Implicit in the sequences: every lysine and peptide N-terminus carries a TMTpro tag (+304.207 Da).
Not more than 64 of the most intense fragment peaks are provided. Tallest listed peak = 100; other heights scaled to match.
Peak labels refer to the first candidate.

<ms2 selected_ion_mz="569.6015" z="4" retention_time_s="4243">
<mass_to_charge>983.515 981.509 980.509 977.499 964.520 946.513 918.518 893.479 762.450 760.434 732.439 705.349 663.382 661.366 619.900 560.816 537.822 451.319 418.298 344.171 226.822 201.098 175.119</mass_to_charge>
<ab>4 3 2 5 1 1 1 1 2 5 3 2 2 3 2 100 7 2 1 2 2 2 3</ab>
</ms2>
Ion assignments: y1 (451.319), b1 (418.298), b6^2 (619.900)
ID: LVTTSKPDNFLK
Assignment confidence: highly likely
Formula: C86[13C]21H178N18[15N]6O28
Intensity explained: 3%
Organism: Bdellovibrio bacteriovorus
Residues whose order the peaks leave open: V2-K6, P7-L11

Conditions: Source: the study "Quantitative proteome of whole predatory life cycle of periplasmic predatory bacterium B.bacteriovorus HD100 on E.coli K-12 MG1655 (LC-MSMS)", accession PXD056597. The sample was prepared from Bdellovibrio bacteriovorus HD100. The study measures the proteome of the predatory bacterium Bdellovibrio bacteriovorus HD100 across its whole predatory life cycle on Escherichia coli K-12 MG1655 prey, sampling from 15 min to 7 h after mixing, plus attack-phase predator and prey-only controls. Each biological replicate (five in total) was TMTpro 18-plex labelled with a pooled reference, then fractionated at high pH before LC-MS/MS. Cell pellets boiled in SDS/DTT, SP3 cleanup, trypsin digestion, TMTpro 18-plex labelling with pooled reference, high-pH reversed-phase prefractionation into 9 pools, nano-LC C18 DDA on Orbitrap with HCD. Sample conditions: strain: HD100 and K-12 MG1655; material: cell pellet; genotype: wild type; medium: Ca/HEPES buffer. Peptides were produced with trypsin as the protease. Spectra were acquired on Orbitrap Fusion Lumos.